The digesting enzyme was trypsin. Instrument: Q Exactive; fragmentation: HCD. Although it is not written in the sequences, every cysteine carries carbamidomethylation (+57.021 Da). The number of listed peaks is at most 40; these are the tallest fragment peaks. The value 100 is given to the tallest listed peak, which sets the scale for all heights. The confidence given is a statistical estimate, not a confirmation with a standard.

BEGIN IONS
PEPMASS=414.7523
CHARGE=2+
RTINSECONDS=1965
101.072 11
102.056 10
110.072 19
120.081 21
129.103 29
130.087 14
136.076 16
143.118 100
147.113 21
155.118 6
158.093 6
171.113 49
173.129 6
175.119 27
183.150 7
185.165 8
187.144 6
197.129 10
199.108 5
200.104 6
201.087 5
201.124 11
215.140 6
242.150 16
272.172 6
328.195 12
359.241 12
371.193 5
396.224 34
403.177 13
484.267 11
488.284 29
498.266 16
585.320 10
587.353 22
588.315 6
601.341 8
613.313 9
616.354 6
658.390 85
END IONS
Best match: AVAVEAIR
P(correct): 0.95
Mass error: +4.3 ppm; Measured neutral mass: 827.490 Da; Peptide ends: one end was not made by the enzyme
Ion assignments: 102.06 imm. E, 143.12 a2, 158.09 y1-NH3, 171.11 b2, 175.12 y1, 201.09 int. EA, 242.15 b3, 359.24 y3, 371.19 int. AVEA, 488.28 y4, 587.35 y5, 658.39 y6